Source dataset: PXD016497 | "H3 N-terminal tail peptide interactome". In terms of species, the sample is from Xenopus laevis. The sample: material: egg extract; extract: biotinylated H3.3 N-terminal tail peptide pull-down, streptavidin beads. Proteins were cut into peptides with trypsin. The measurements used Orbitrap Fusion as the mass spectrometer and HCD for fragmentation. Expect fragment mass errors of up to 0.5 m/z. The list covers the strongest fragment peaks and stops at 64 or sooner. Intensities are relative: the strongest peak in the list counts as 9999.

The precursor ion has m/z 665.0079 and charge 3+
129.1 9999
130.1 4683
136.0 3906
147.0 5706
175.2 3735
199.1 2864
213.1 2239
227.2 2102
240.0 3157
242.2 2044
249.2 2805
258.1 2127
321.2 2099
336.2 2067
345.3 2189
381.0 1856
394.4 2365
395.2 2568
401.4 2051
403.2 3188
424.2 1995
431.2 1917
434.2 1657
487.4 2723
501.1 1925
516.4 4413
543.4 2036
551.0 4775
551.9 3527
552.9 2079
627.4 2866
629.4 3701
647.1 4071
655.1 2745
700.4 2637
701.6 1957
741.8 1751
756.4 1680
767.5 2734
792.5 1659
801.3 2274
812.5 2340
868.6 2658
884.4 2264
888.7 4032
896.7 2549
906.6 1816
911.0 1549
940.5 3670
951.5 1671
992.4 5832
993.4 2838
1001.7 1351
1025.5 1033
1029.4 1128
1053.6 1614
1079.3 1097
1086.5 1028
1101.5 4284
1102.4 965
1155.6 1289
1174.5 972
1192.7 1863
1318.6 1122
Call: [Acetyl]-ASGSDSKSDDLSTAILKQK
Confidence: 0.99
Mods: acetylation on the N-terminus; Elemental formula: C82H141N23O34; Theoretical neutral mass: 1992.0011 Da; Error: +0.4 ppm; Matched intensity: 41%; Bond coverage: 12 of 18; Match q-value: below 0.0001; Protein's organism: Xenopus laevis; Precursor neutral mass: 1992.002 Da; Order not fixed by the main ion series: S2-G3, S4-D5, S6-K7, S8-D10, K17-Q18
Interpreted peaks: 129.1: y1-H2O; 992.4: b10; 147.0: y1; 516.4: y4; 647.1: b13(2+); 888.7: y8; 629.4: y5; 940.5: y18(2+); 403.2: y3; 240.0: b3-H2O; 627.4: y18(3+); 993.4: b10 iso1; 767.5: y14(2+); 868.6: y16(2+); 700.4: y6; 258.1: b3 or y2-NH3; 401.4: y7(2+); 1001.7: y9; 1318.6: y12